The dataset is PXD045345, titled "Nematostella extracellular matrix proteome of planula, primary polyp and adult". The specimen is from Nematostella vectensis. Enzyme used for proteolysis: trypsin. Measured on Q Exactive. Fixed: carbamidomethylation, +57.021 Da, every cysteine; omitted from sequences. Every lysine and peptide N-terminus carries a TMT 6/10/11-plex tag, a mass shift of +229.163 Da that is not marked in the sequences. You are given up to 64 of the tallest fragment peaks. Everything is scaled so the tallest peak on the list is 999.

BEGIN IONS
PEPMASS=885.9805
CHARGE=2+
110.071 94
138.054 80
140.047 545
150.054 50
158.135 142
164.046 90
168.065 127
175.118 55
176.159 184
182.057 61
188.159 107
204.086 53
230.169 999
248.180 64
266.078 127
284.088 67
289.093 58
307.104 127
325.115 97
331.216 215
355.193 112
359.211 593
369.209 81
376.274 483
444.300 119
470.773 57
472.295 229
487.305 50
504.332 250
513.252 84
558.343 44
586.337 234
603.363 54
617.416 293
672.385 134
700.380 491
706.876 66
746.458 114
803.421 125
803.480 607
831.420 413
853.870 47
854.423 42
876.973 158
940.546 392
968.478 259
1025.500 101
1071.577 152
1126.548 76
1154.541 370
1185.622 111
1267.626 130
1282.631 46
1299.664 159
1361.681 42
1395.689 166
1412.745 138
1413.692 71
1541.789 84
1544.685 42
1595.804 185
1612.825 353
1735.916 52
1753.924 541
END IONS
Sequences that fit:
1. EINNMHGELQK	99%
Modifications: only the fixed ones; Chemical formula: C70[13C]8H129N19[15N]2O23S; Error: -2.0 ppm; Explained intensity: 68%; Bonds covered: 10 of 10; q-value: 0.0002; Order taken from the database: none
Interpreted peaks: H immonium (110.071) | tag ion (230.169) | a1+ (331.216) | b1+ (359.211) | y1+ (376.274) | a2+ (444.300) | y6++ (470.773) | b2+ (472.295) | y2-NH3+ (487.305) | y2+ (504.332) | b7++ (513.252) | a3+ (558.343) | b3+ (586.337) | y3+ (617.416) | a4+ (672.385) | b4+ (700.380) | y10++ (706.876) | y4+ (746.458) | a5+ (803.421) | y5+ (803.480) | b5+ (831.420) | p-H2O++ (876.973) | y6+ (940.546) | b6+ (968.478) | b7+ (1025.500) | y7+ (1071.577) | a8+ (1126.548) | b8+ (1154.541) | y8+ (1185.622) | b9+ (1267.626) | y9-NH3+ (1282.631) | y9+ (1299.664) | b10+ (1395.689) | y10+ (1412.745)